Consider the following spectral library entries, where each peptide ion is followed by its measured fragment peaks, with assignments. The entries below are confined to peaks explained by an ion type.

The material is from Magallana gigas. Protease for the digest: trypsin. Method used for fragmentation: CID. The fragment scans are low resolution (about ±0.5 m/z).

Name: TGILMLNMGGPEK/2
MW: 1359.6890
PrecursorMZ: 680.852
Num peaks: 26
272.2 17 b3
373.4 10 y3
385.3 13 b4
430.3 25 y4
487.3 28 y5
498.2 14 b5-H2O
516.3 20 b5
545.4 19 y10^2
611.3 20 b6-H2O
618.3 24 y6
629.4 26 b6
630.6 13 b6+i
671.6 62 parent-H2O^2
732.3 62 y7
733.3 21 y7+i
845.4 100 y8
846.4 27 y8+i
857.5 13 b8-NH3
874.5 16 b8
913.5 13 b9-H2O
931.5 11 b9
976.4 77 y9
977.4 26 y9+i
1089.5 43 y10
1090.5 20 y10+i
1214.6 13 b12
Probability: 99%

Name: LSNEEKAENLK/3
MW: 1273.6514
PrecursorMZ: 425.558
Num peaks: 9
173.1 3 a2
201.1 3 b2
374.4 3 y3
407.4 11 y7-H2O^2
416.2 14 y7^2 or a4
537.9 53 y9^2
572.5 9 y10-H2O^2
574.4 3 y5
581.4 100 y10^2
Probability: 99%

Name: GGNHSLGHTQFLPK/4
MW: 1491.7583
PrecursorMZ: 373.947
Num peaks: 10
147.1 8 y1
201.1 8 a3
229.2 7 b3
244.2 14 y2
367.4 25 y6^2
460.5 100 y12^3
464.4 18 y8^2
479.5 50 y13^3
504.3 8 y4
549.3 7 b6-NH3
Probability: 99%